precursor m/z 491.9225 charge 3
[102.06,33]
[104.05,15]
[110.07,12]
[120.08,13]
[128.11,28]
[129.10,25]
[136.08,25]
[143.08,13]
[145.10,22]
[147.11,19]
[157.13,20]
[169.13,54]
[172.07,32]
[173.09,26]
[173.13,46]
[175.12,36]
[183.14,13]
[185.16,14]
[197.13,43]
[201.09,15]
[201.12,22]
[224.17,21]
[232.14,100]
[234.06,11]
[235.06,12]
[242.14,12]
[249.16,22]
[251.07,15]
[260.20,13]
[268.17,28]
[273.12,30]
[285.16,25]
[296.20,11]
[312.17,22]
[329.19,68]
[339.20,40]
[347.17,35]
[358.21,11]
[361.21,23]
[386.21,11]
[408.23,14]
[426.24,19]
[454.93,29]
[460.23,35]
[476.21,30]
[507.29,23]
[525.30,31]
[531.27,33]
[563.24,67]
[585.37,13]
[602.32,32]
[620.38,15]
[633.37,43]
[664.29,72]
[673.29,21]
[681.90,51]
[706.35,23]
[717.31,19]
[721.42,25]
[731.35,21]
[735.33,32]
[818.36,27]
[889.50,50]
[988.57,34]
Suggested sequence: VPVAASITATSEDGR [0.99]
Modified residues: none | Monoisotopic mass: 1472.7471 Da | Error: -1.0 ppm | Share of listed intensity explained: 43% | Bond coverage: 10 of 14 | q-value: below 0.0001 | Source protein: Uncharacterized protein (MXAN_1372, Q1DCJ4) | Position in protein: 231-245 | Neutral mass: 1472.746 Da | Order not fixed by the main ion series: V1-P2, A4-S6, I7-T8
Peak labels:
| m/z | ion |
|---|---|
| 175.12 | y1 |
| 232.14 | y2 |
| 347.17 | y3 |
| 476.21 | y4 |
| 563.24 | y5 |
| 664.29 | y6 |
| 735.33 | y7 |
| 197.13 | b2 |
| 296.20 | b3 |
| 525.30 | b6 |
| 273.12 | y5-H2O++ |
| 717.31 | y7-H2O |
| 818.36 | y8-H2O |
| 507.29 | b6-H2O |
| 620.38 | b7-H2O |
| 721.42 | b8-H2O |
| 169.13 | a2 |
| 268.17 | internal PVA |
| 339.20 | internal PVAA |
| 426.24 | internal PVAAS |
| 102.06 | imm(E) |

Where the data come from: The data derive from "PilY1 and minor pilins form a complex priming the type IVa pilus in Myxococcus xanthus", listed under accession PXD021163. The sample under study is from Myxococcus xanthus DK 1622. Experimental condition: strain: DK1622 derivative. The proteins underwent trypsin digestion. MS/MS acquired on Q Exactive.